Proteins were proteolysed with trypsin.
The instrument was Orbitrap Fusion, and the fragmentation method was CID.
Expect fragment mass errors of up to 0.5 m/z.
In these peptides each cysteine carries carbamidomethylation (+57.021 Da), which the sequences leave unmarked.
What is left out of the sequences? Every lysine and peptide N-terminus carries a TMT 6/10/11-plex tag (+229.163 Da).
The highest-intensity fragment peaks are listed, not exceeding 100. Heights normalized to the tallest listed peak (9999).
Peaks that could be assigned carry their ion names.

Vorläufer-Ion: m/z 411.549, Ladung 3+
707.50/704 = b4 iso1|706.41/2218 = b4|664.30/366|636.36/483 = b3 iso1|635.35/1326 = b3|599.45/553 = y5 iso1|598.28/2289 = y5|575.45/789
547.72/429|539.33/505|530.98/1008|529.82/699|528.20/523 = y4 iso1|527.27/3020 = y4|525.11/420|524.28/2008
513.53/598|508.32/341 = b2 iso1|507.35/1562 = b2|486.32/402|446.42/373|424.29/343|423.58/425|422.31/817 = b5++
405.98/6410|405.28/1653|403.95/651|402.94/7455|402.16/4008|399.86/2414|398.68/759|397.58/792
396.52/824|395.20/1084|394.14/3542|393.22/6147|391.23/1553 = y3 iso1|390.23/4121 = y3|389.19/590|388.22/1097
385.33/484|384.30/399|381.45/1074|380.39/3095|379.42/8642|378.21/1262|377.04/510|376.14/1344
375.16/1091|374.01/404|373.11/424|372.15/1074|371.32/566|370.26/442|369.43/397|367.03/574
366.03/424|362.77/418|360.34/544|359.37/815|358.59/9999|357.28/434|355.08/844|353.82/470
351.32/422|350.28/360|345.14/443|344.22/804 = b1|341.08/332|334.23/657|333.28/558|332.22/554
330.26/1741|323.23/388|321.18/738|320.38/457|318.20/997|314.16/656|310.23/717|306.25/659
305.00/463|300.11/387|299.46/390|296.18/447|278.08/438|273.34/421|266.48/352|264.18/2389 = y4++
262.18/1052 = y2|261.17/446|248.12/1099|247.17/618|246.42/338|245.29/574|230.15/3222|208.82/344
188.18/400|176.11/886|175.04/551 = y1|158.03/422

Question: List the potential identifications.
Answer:
* NYQAHQSR - firm, 99%